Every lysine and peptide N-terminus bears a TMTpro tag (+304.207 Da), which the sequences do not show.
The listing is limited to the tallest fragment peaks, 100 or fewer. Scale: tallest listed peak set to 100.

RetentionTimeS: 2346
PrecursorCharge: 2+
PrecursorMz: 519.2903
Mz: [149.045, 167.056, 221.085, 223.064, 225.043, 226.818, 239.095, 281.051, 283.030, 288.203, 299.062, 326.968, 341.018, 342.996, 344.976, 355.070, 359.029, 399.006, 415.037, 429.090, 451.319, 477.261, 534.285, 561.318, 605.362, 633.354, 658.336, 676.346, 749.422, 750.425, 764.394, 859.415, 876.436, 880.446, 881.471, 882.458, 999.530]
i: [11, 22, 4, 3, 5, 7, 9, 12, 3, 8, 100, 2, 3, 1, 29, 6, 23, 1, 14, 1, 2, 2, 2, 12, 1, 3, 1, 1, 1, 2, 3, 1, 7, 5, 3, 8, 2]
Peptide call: GN[+0.9840]GVMVR, 90%
Modifications: deamidation on N2; Share of listed intensity explained: 7%; Bonds covered: 5 of 6; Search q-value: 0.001; Source protein: Uncharacterized protein (Bd2443, Q6MKF1); Position in protein: 405-411; Neutral mass: 1036.566 Da; Order not fixed by the main ion series: V6-R7
Ions assigned: {"y5": 561.318, "b4": 633.354, "b5": 764.394, "b3": 534.285, "b2": 477.261, "a4": 605.362, "y6": 676.346}

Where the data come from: The enzyme used for digestion was trypsin. These spectra were measured on Orbitrap Fusion Lumos.